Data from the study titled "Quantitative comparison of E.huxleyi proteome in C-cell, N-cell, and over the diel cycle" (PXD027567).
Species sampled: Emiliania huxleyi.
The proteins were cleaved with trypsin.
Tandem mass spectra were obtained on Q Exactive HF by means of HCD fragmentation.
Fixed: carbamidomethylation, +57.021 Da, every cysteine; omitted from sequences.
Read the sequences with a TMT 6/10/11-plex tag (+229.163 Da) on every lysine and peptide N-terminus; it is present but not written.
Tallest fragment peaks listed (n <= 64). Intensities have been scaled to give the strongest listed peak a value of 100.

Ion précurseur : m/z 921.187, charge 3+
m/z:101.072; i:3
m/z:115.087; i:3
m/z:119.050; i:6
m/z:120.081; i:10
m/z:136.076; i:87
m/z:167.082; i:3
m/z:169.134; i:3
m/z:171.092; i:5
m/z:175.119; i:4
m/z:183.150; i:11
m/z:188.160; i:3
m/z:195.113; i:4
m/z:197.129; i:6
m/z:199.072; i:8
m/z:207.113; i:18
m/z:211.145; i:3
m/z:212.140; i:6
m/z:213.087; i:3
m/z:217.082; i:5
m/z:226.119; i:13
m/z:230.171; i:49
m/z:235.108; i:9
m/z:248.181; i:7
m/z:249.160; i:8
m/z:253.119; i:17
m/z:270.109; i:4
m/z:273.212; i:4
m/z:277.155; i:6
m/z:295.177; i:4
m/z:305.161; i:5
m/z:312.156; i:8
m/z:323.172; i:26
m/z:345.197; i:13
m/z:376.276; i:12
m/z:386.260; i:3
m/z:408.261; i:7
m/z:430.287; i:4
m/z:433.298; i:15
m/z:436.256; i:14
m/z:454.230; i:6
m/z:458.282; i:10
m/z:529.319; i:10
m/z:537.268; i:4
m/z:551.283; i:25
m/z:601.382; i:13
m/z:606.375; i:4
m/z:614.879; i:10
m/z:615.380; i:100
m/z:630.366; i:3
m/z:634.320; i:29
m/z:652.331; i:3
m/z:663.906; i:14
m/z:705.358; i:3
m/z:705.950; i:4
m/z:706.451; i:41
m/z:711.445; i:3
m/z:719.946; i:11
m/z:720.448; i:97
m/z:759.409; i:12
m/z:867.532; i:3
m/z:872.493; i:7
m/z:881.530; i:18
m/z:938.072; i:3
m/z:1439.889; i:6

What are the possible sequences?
{"DLATEIKPIPPQIDTALYAYA": "very strong"}

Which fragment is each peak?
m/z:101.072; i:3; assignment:Imm-Q
m/z:115.087; i:3; assignment:?
m/z:119.050; i:6; assignment:?
m/z:120.081; i:10; assignment:?
m/z:136.076; i:87; assignment:Imm-Y
m/z:167.082; i:3; assignment:?
m/z:169.134; i:3; assignment:?
m/z:171.092; i:5; assignment:?
m/z:175.119; i:4; assignment:?
m/z:183.150; i:11; assignment:internal PI-CO
m/z:188.160; i:3; assignment:?
m/z:195.113; i:4; assignment:internal PP
m/z:197.129; i:6; assignment:?
m/z:199.072; i:8; assignment:internal DT-H2O
m/z:207.113; i:18; assignment:?
m/z:211.145; i:3; assignment:internal PI
m/z:212.140; i:6; assignment:?
m/z:213.087; i:3; assignment:?
m/z:217.082; i:5; assignment:internal DT
m/z:226.119; i:13; assignment:internal PQ
m/z:230.171; i:49; assignment:tag ion
m/z:235.108; i:9; assignment:y2-H2O
m/z:248.181; i:7; assignment:?
m/z:249.160; i:8; assignment:internal LY-CO
m/z:253.119; i:17; assignment:y2
m/z:270.109; i:4; assignment:?
m/z:273.212; i:4; assignment:?
m/z:277.155; i:6; assignment:internal LY
m/z:295.177; i:4; assignment:?
m/z:305.161; i:5; assignment:?
m/z:312.156; i:8; assignment:?
m/z:323.172; i:26; assignment:internal PPQ
m/z:345.197; i:13; assignment:b1
m/z:376.276; i:12; assignment:?
m/z:386.260; i:3; assignment:?
m/z:408.261; i:7; assignment:?
m/z:430.287; i:4; assignment:a2
m/z:433.298; i:15; assignment:?
m/z:436.256; i:14; assignment:internal IPPQ
m/z:454.230; i:6; assignment:internal PQID
m/z:458.282; i:10; assignment:b2
m/z:529.319; i:10; assignment:b3
m/z:537.268; i:4; assignment:?
m/z:551.283; i:25; assignment:internal PPQID
m/z:601.382; i:13; assignment:?
m/z:606.375; i:4; assignment:b7-H2O²⁺
m/z:614.879; i:10; assignment:?
m/z:615.380; i:100; assignment:b7²⁺
m/z:630.366; i:3; assignment:b4
m/z:634.320; i:29; assignment:?
m/z:652.331; i:3; assignment:internal PPQIDT
m/z:663.906; i:14; assignment:b8²⁺
m/z:705.358; i:3; assignment:?
m/z:705.950; i:4; assignment:?
m/z:706.451; i:41; assignment:?
m/z:711.445; i:3; assignment:b9-H2O²⁺
m/z:719.946; i:11; assignment:?
m/z:720.448; i:97; assignment:b9²⁺
m/z:759.409; i:12; assignment:b5
m/z:867.532; i:3; assignment:?
m/z:872.493; i:7; assignment:b6
m/z:881.530; i:18; assignment:b12²⁺
m/z:938.072; i:3; assignment:b13²⁺
m/z:1439.889; i:6; assignment:b9

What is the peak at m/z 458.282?
m/z 458.282 corresponds to b2, i.e. the first 2 residues (DL), charge 1+.

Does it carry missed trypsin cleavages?
There are none.

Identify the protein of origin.
Uncharacterized protein (EMIHUDRAFT_73141, R1CZF2), residues 419 to 439; the same sequence is also encoded elsewhere (other genes: 1).